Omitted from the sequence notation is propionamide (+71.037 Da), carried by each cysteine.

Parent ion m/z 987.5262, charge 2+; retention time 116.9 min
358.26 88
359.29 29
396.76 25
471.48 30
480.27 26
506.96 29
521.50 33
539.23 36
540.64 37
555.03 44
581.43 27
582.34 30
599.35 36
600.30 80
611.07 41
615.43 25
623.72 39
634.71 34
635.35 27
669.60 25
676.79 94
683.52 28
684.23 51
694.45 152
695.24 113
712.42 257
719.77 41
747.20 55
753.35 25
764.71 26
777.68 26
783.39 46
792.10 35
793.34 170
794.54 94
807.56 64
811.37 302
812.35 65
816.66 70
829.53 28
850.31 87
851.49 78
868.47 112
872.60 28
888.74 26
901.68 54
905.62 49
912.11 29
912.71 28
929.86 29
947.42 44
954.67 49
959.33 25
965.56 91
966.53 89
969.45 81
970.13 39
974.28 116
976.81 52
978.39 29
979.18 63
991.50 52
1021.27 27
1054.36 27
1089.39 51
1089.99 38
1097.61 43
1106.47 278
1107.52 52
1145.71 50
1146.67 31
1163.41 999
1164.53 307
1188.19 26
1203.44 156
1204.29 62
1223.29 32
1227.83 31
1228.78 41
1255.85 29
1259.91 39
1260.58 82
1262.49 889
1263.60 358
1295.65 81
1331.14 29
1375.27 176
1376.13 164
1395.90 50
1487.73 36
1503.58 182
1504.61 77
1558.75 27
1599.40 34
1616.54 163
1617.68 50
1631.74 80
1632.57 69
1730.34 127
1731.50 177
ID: TAGIQQIVGDPFFEINPK (90%)
Formula: C91H140N22O27
Calculated mass: 1973.0258 Da
Precursor mass error: +6.1 ppm
From protein: Formate dehydrogenase subunit alpha (CPZ25_017800, A0A4P9CBW6)
Location: 802-819
Organism: Eubacterium maltosivorans
Observed mass: 1973.038 Da
Order not fixed by the main ion series: T1-I4, P11-F12, E14-I15, N16-K18
Peak identities: 1163.41 = y10+, 1262.49 = y11+, 1263.60 = y11+ isotope, 1164.53 = y10+ isotope, 811.37 = b8+, 1106.47 = y9+, 712.42 = b7+, 1503.58 = y13+ or b14+, 793.34 = b8-H2O+, 1616.54 = b15+, 694.45 = b7-H2O+, 974.28 = y8-NH3+, 868.47 = b9+, 965.56 = b10-H2O+, 358.26 = y3+, 850.31 = b9-H2O+, 600.30 = y5+, 1631.74 = y14+, 1632.57 = y14+ isotope, 812.35 = b8+ isotope, 747.20 = y6+, 991.50 = y8+, 1107.52 = y9+ isotope, 1089.39 = y9-NH3+, 684.23 = a7+, 1617.68 = b15+ isotope, 783.39 = a8+, 599.35 = b6+, 359.29 = y3+ isotope

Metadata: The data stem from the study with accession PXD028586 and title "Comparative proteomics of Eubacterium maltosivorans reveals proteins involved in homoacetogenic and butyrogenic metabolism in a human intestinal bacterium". The sample material stems from Eubacterium maltosivorans. Recorded for this sample: material: cells; time: late exponential phase. Protein cleavage by trypsin. How were the spectra acquired? On LTQ Orbitrap, using CID. MS2 resolution: low (0.5 m/z tolerance).